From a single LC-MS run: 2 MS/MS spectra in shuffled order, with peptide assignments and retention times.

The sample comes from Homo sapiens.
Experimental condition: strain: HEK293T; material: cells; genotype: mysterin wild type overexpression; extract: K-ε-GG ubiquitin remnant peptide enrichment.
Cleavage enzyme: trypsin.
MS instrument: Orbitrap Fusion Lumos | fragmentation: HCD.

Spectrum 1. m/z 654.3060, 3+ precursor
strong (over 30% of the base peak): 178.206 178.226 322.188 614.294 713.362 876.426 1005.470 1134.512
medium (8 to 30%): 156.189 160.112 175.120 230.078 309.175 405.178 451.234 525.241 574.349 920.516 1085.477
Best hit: NDAK[GG]NAVEEYVYEFR, almost certain, 99%
Annotated peaks:
- 175.120: y1
- 322.188: y2
- 451.234: y3
- 614.294: y4
- 713.362: y5
- 876.426: y6
- 1005.470: y7
- 1134.512: y8
- 230.078: b2
- 525.241: b4-H2O
RT: 76.3 min

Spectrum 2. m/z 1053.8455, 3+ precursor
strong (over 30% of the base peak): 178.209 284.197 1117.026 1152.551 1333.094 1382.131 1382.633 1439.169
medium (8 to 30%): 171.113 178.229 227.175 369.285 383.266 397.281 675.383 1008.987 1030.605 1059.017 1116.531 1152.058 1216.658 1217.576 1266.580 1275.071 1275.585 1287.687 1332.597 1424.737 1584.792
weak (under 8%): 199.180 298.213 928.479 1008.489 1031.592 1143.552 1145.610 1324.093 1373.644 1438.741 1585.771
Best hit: VAILVDDMADTC[Carbamidomethyl]GTIC[Carbamidomethyl]HAADK[GG]LLSAGATR, almost certain, 99%
Annotated peaks:
- 675.383: y7
- 1030.605: y9
- 1145.610: y10
- 1216.658: y11
- 1287.687: y12
- 1424.737: y13
- 1584.792: y14
- 1008.489: y18^2+
- 1059.017: y19^2+
- 1116.531: y20^2+
- 1152.058: y21^2+
- 1217.576: y22^2+
- 1275.071: y23^2+
- 1332.597: y24^2+
- 1382.131: y25^2+
- 171.113: b2
- 284.197: b3
- 397.281: b4
- 928.479: b9
- 1143.552: y21-NH3^2+
- 1266.580: y23-NH3^2+
- 1324.093: y24-NH3^2+
- 369.285: a4
- 199.180: int IL-CO
- 227.175: int IL
- 298.213: int AIL
- 1008.987: y18^2+ isotope
- 1117.026: y20^2+ isotope
- 1382.633: y25^2+ isotope
RT: 93.9 min